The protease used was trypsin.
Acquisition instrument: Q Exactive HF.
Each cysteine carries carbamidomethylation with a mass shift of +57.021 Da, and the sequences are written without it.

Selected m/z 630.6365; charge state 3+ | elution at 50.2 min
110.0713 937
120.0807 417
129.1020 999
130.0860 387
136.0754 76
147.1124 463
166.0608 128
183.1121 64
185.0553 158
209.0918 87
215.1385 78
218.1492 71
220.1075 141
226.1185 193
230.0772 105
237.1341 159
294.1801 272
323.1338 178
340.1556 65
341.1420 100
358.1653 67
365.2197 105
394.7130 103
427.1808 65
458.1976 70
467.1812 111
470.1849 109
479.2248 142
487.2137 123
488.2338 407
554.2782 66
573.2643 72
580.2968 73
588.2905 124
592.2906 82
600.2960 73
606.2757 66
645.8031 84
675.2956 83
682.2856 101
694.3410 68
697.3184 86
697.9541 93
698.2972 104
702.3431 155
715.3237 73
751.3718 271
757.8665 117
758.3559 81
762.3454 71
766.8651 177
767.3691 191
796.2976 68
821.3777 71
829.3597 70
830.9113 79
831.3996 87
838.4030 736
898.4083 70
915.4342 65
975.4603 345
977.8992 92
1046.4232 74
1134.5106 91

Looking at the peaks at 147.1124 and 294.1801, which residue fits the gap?
A gap of 147.0677 fits phenylalanine (F), residue mass 147.0684.

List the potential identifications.
DNKELDSIHSGNTNAFK
Certainty: confident, 99%

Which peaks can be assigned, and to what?
m/z 147.1124: y1
m/z 294.1801: y2
m/z 365.2197: y3
m/z 183.1121: y3(2+)
m/z 694.3410: y6
m/z 751.3718: y7
m/z 838.4030: y8
m/z 975.4603: y9
m/z 488.2338: y9(2+)
m/z 588.2905: y11(2+)
m/z 645.8031: y12(2+)
m/z 702.3431: y13(2+)
m/z 766.8651: y14(2+)
m/z 830.9113: y15(2+)
m/z 554.2782: y15(3+)
m/z 592.2906: y16(3+)
m/z 230.0772: b2
m/z 358.1653: b3
m/z 487.2137: b4
m/z 600.2960: b5
m/z 715.3237: b6
m/z 915.4342: b8
m/z 129.1020: y1-H2O
m/z 130.0860: y1-NH3
m/z 821.3777: y8-NH3
m/z 479.2248: y9-H2O(2+)
m/z 757.8665: y14-H2O(2+)
m/z 758.3559: y14-NH3(2+)
m/z 340.1556: b3-H2O
m/z 341.1420: b3-NH3
m/z 470.1849: b4-NH3
m/z 697.3184: b6-H2O
m/z 698.2972: b6-NH3
m/z 898.4083: b8-NH3
m/z 110.0713: H immonium
m/z 120.0807: F immonium
m/z 767.3691: y14(2+) isotope